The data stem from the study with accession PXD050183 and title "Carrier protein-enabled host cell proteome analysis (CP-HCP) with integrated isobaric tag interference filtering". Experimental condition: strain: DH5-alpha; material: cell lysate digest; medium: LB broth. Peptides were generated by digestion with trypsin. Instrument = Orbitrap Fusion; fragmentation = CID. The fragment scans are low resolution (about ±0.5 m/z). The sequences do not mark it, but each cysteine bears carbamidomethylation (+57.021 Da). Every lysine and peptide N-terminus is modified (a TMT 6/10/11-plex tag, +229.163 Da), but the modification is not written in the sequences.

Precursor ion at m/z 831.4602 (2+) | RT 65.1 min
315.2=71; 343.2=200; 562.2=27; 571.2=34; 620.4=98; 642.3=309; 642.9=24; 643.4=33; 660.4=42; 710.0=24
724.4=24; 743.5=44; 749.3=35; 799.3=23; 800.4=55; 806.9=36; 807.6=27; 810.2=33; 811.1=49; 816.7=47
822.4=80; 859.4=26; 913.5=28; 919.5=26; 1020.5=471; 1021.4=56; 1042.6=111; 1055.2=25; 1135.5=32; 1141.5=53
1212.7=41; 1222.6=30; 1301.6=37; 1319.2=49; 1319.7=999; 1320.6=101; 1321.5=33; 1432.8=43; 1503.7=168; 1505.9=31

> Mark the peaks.
315.2 = a1 | 343.2 = b1 | 620.4 = y6 | 642.3 = b4 | 660.4 = y13(2+) | 743.5 = b5 | 749.3 = y7 | 800.4 = b6 | 822.4 = precursor-H2O(2+) | 913.5 = b7 | 919.5 = y9 | 1020.5 = y10 | 1021.4 = y10 iso1 | 1042.6 = b8 | 1135.5 = y11 | 1141.5 = b9 | 1212.7 = b10 | 1222.6 = y12 | 1301.6 = y13-H2O | 1319.7 = y13 | 1320.6 = y13 iso1

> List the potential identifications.
LPSDTGIEVAFAGR - 99%

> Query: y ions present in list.
y6, y7, y9, y10, y11, y12 and y13.

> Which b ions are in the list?
b1, b4, b5, b6, b7, b8, b9 and b10.

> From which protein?
Probable GTP-binding protein EngB (engB, Q8X8H0), residues 21 to 34.

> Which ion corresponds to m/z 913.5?
At m/z 913.5: b7, corresponding to the first 7 residues (LPSDTGI), charge 1+.